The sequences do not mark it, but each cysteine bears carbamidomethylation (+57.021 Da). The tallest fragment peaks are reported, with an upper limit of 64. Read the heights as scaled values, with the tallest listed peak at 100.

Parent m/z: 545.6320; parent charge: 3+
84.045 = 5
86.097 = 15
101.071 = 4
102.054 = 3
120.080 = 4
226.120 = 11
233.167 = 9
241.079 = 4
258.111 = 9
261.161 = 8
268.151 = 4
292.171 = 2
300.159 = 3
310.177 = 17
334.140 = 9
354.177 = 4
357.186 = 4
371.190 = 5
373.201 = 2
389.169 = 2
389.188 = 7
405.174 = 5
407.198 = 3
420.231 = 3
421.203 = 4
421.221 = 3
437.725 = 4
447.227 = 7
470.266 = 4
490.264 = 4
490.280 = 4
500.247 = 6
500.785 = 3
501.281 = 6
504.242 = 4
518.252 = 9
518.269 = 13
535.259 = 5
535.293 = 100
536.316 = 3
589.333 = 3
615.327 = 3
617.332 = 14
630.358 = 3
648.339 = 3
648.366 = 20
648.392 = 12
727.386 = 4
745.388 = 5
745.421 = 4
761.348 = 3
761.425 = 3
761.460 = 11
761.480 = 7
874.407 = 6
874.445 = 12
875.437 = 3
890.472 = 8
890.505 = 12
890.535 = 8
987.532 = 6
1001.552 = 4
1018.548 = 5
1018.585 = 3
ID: LFADAVQELLPQYK
Confidence: very strong
Could also be: none in contention
Mods: none | Chemical formula: C77H119N17O22 | Calculated monoisotopic mass: 1633.8716 Da | Precursor mass error: +1.6 ppm | Matched intensity: 69% | Bonds covered: 9 of 13 | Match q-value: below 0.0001 | Protein match: DNA replication licensing factor MCM7 (MCM7, P33993) | Observed mass: 1633.874 Da
Fragment assignments:
| m/z | ion |
|---|---|
| 84.045 | E-H2O immonium |
| 86.097 | L/I immonium |
| 101.071 | Q immonium |
| 120.080 | F immonium |
| 226.120 | int. PQ |
| 233.167 | a2 |
| 258.111 | int. QE |
| 261.161 | b2 |
| 268.151 | y4 2+ |
| 310.177 | y2 |
| 334.140 | int. FAD |
| 421.203 | y3-NH3 |
| 447.227 | b4 |
| 470.266 | int. VQEL |
| 500.247 | b5-H2O |
| 500.785 | y8-H2O 2+ |
| 501.281 | y8-NH3 2+ |
| 518.269 | b5 |
| 535.293 | y4 |
| 617.332 | b6 |
| 648.366 | y5 |
| 727.386 | b7-H2O |
| 745.388 | b7 |
| 761.460 | y6 |
| 874.445 | b8 |
| 890.505 | y7 |
| 987.532 | b9 |
| 1001.552 | y8-NH3 |
| 1018.548 | y8 |

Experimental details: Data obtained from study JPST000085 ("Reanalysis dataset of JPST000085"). The sample derives from Homo sapiens. The sample: strain: 585A1 induced pluripotent stem cell line; material: cells. Protease: trypsin. The instrument used was TripleTOF 5600.